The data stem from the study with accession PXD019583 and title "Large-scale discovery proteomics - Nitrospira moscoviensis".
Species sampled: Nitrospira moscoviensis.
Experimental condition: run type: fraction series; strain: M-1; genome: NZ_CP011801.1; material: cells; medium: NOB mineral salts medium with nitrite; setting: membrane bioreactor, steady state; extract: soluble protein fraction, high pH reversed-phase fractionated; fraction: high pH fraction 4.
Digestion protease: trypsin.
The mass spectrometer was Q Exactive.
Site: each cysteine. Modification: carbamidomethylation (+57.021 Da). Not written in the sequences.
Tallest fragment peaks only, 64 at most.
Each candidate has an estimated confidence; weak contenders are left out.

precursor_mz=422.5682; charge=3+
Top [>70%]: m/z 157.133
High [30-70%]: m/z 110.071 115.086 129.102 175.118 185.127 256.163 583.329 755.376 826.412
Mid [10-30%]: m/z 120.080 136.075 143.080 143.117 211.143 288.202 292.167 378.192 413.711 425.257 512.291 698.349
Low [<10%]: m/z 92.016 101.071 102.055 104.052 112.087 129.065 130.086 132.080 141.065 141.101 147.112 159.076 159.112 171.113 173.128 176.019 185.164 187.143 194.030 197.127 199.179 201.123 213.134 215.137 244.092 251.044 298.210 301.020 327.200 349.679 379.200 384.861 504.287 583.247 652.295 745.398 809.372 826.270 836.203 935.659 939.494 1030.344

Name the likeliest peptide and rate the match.
AALAIAGDASHLR
Estimated probability: 99%

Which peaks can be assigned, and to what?
101.071 (int. AG-CO); 110.071 (immonium H); 112.087 (immonium R-NH3); 115.086 (a2); 129.065 (int. AG); 141.065 (int. AS-H2O); 143.080 (b2); 157.133 (int. AL-CO); 159.076 (int. AS); 175.118 (y1); 185.127 (int. AL); 213.134 (y3++); 244.092 (int. AGD); 256.163 (b3); 288.202 (y2); 292.167 (y5++); 298.210 (int. LAI); 327.200 (b4); 349.679 (y6++); 378.192 (y7++); 413.711 (y8++); 425.257 (y3); 512.291 (y4); 583.329 (y5); 698.349 (y6); 755.376 (y7); 826.412 (y8); 939.494 (y9)

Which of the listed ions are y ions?
y1, y2, y3, y4, y5, y6, y7, y8 and y9.

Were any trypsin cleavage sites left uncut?
The peptide contains none.

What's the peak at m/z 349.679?
The ion at m/z 349.679 is y6++, corresponding to the last 6 residues (DASHLR), charge 2+.

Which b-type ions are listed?
b2, b3 and b4.